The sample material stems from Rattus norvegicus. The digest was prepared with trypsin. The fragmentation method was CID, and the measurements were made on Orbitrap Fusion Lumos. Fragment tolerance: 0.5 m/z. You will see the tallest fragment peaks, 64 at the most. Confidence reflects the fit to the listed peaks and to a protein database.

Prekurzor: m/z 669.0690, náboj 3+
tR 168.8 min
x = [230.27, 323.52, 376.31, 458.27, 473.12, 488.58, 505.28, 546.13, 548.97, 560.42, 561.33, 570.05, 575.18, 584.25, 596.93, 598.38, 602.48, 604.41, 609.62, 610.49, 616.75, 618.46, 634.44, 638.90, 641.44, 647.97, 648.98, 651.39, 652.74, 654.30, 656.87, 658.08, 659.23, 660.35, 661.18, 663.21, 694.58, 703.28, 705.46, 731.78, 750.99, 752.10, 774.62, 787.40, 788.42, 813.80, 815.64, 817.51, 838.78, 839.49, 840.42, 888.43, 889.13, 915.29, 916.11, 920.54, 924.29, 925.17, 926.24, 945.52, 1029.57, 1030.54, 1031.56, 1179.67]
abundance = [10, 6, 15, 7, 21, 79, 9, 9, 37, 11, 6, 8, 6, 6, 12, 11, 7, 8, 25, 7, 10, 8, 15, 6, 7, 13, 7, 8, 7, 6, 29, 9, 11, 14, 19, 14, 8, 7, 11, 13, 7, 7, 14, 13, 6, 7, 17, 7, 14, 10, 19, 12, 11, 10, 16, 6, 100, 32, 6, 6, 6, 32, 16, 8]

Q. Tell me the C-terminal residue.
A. Lysine, i.e. K.

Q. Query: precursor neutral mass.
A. Taking the proton mass 1.00728 off the m/z and then multiplying by 3 gives 2004.185 Da.

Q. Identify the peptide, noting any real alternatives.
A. (+229.16)-VEAC(+57.02)LLDK(+229.16)LEK(+229.16)
Est. probability: 99%

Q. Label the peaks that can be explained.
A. y1 (376.31), y2 (505.28), y3 (618.46), y4²⁺ (488.58), y5²⁺ (546.13), y6²⁺ (602.48), y7²⁺ (659.23), y9²⁺ (774.62), b7 (1030.54), b8²⁺ (694.58), b9²⁺ (750.99), b10²⁺ (815.64), precursor-H2O³⁺ (663.21), b7 M+1 (1031.56)

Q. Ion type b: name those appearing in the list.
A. b7, b8, b9 and b10.